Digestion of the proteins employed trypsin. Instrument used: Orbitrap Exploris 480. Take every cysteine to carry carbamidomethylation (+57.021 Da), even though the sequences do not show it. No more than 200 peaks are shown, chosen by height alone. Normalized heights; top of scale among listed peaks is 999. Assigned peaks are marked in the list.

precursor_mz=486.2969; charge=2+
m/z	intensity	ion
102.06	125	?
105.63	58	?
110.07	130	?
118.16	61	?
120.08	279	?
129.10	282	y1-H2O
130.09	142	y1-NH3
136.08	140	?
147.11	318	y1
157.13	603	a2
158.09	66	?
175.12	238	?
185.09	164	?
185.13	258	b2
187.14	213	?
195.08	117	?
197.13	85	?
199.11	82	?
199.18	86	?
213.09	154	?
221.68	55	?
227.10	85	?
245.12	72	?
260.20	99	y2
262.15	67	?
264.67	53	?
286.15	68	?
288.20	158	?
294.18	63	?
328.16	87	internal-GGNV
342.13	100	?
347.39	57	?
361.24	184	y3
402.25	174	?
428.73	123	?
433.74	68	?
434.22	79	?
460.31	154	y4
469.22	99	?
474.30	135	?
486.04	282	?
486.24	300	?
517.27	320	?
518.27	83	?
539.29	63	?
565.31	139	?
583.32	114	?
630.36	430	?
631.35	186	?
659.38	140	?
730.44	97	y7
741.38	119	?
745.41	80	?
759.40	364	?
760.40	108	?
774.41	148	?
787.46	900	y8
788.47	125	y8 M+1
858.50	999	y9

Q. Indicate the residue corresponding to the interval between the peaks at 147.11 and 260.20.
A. The peaks are 113.09 apart, matching leucine or isoleucine (L/I) with residue mass 113.08.

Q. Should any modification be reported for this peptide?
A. Negative.

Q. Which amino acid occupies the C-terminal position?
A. Lysine, symbol K.

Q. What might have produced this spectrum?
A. IAGGNVVTLK, almost certain, 99%

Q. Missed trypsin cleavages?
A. No site was missed.

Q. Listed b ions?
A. b2.